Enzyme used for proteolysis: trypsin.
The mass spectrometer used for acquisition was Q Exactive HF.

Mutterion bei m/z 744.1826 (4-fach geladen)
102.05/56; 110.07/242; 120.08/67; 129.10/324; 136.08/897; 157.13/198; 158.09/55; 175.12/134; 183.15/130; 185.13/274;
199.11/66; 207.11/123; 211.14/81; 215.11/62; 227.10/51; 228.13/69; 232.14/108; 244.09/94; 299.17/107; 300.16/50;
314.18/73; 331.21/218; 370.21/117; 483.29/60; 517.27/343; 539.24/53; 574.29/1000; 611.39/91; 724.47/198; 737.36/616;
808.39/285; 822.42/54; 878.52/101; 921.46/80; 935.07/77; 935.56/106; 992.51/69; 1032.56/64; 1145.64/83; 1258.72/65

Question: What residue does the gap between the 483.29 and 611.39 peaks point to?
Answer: Spacing 128.10 -> lysine (K), residue mass 128.09.

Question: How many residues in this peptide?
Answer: Residues: 29.

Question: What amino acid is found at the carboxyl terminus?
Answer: R, arginine.

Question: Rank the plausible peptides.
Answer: IALNAKLPILGICLGHQLIALAYGGEVGR - 99%

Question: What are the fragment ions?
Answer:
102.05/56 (immonium E); 110.07/242 (immonium H); 120.08/67 (?); 129.10/324 (?); 136.08/897 (immonium Y); 157.13/198 (a2); 158.09/55 (y1-NH3); 175.12/134 (y1); 183.15/130 (LP-CO internal); 185.13/274 (b2);
199.11/66 (?); 207.11/123 (?); 211.14/81 (LP internal); 215.11/62 (y2-NH3); 227.10/51 (?); 228.13/69 (LN internal); 232.14/108 (y2); 244.09/94 (GGE internal); 299.17/107 (ALN internal); 300.16/50 (?);
314.18/73 (y3-NH3); 331.21/218 (y3); 370.21/117 (ALNA internal); 483.29/60 (b5); 517.27/343 (y5); 539.24/53 (?); 574.29/1000 (y6); 611.39/91 (b6); 724.47/198 (b7); 737.36/616 (y7);
808.39/285 (y8); 822.42/54 (?); 878.52/101 (b17^2+); 921.46/80 (?); 935.07/77 (b18^2+); 935.56/106 (?); 992.51/69 (y10); 1032.56/64 (?); 1145.64/83 (?); 1258.72/65 (?)

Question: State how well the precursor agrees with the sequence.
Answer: m/z calculated: 744.1822. Resulting error: +0.5 ppm.

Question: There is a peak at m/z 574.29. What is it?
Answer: What appears at m/z 574.29 is y6, namely the last 6 residues (GGEVGR), charge 1+.

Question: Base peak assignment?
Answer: The peak at m/z 574.29 is assigned to y6, which represents the last 6 residues (GGEVGR), charge 1+.